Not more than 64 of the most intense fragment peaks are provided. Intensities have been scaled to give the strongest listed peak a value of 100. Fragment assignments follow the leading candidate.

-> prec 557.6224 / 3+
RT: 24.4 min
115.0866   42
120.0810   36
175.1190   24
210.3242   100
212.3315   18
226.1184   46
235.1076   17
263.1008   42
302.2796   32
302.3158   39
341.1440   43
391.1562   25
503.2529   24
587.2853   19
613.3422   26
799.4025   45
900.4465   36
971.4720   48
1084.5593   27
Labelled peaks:
Imm-F: 120.0810
y1: 175.1190
b2: 226.1184
internal DF-CO: 235.1076
internal DF: 263.1008
b3: 341.1440
b5: 587.2853
y5: 613.3422
y7: 799.4025
y8: 900.4465
y9: 971.4720
y10: 1084.5593
Leading candidate: PQDFVLATGETHTVR
Probability correct: 99%
Also possible: none in contention
Molecular formula: C73H115N21O24; Precursor error: +1.8 ppm; Explained intensity: 59%; Bond coverage: 8 of 14; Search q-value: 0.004; Measured neutral mass: 1669.845 Da

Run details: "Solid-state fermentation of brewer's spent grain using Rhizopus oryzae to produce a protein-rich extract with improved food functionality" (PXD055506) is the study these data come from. The study's record names Hordeum vulgare and Rhizopus arrhizus. Conditions of this sample: treatment: solid-state fermentation with Rhizopus oryzae; material: brewer's spent grain. Proteolysis was carried out with trypsin. The peptide ions were fragmented by HCD; the mass spectrometer was Q Exactive HF.